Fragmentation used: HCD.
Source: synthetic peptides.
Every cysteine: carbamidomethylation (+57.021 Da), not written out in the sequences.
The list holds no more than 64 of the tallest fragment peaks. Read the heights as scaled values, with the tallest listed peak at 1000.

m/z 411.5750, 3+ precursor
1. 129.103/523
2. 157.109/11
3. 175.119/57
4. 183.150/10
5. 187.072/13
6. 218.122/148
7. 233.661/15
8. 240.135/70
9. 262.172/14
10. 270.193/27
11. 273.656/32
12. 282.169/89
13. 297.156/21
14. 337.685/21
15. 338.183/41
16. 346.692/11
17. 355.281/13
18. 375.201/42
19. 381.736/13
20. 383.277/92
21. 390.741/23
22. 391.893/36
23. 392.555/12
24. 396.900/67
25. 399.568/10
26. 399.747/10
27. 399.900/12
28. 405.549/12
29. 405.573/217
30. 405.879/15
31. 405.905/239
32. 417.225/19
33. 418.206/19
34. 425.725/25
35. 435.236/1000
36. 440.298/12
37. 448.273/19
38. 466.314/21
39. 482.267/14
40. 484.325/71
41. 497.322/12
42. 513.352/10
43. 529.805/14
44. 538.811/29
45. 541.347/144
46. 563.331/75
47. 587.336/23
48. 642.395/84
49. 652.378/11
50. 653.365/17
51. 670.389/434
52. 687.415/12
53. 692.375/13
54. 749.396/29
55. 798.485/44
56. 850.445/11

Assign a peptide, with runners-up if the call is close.
RILTGEKPYR
Confidence: 0.99

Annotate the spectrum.
y3 435.236
b6 670.389
parent-NH3³⁺ 405.905
parent-H2O³⁺ 405.573
y3²⁺ 218.122
b5 541.347
b3 383.277
y4²⁺ 282.169
a6 642.395
y4 563.331
b4 484.325
y1 175.119
b7 798.485
y6²⁺ 375.201
y2 338.183
y4-NH3²⁺ 273.656
y6 749.396
y9²⁺ 538.811
b2 270.193
y7²⁺ 425.725
b7-H2O²⁺ 390.741
b4-H2O 466.314
y5-H2O²⁺ 337.685
y3-H2O 417.225
b8²⁺ 448.273
y3-NH3 418.206
b6-NH3 653.365
b4-H2O²⁺ 233.661
b9²⁺ 529.805
y8²⁺ 482.267
b5-H2O²⁺ 262.172
a3 355.281
int. GE 187.072
y5 692.375
b6-H2O 652.378
y5²⁺ 346.692
y7 850.445
y1-H2O 157.109
b7²⁺ 399.747
a5 513.352

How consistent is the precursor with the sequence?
-0.4 ppm, based on a calculated m/z of 411.5752.

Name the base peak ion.
mz=435.236; ion=y3; description=the last 3 residues (PYR), charge 1+

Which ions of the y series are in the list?
y1, y2, y3, y4, y5, y6, y7, y8 and y9.

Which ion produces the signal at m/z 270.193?
m/z 270.193, ion b2, the first 2 residues (RI), charge 1+.